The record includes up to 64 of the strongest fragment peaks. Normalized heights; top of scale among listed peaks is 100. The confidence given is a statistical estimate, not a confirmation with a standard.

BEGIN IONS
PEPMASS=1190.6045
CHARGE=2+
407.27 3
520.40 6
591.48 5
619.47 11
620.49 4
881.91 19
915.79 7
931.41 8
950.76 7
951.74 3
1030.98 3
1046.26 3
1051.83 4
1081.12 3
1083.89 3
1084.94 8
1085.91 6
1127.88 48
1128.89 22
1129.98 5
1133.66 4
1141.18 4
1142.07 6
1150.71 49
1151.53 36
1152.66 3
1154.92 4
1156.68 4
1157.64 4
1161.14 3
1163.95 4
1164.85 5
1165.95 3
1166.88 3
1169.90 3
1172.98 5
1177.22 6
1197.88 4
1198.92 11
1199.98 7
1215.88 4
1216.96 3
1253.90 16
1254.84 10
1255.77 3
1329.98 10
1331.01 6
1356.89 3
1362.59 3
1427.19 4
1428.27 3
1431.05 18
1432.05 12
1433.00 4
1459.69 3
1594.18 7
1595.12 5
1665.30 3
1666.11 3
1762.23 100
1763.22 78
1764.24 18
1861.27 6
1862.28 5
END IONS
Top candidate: YGWIVPAYTMAPDAQDVTLLR
Conf.: confident
Close rivals: n/a
Modified residues: none
Calculated monoisotopic mass: 2379.1933 Da
Explained intensity: 66%
Cleavages seen: 8 of 20
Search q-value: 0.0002
Measured neutral mass: 2379.194 Da
Order taken from the database: Y1-I4, P6-A7, P12-D13, A14-R21
Annotation: 520.40 b4 | 619.47 b5 | 620.49 b5 isotope | 881.91 y16(2+) | 915.79 y8 | 931.41 y17(2+) | 950.76 b8 | 951.74 b8 isotope | 1051.83 b9 | 1127.88 y10 | 1128.89 y10 isotope | 1154.92 a10 | 1164.85 b10-H2O | 1165.95 b10-H2O isotope | 1198.92 y11 | 1199.98 y11 isotope | 1253.90 b11 | 1254.84 b11 isotope | 1329.98 y12 | 1331.01 y12 isotope | 1431.05 y13 | 1432.05 y13 isotope | 1594.18 y14 | 1595.12 y14 isotope | 1762.23 y16 | 1763.22 y16 isotope | 1861.27 y17 | 1862.28 y17 isotope

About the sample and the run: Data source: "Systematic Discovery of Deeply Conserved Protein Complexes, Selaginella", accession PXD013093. Sample organism: Selaginella moellendorffii. Sample details: run type: fraction series; material: green tissue; extract: native protein extract, size exclusion chromatography; fraction: SEC fraction 23. The proteins underwent trypsin digestion. Instrument for these spectra: Orbitrap Fusion Lumos. Low-resolution MS/MS; allow 0.5 m/z on fragment masses.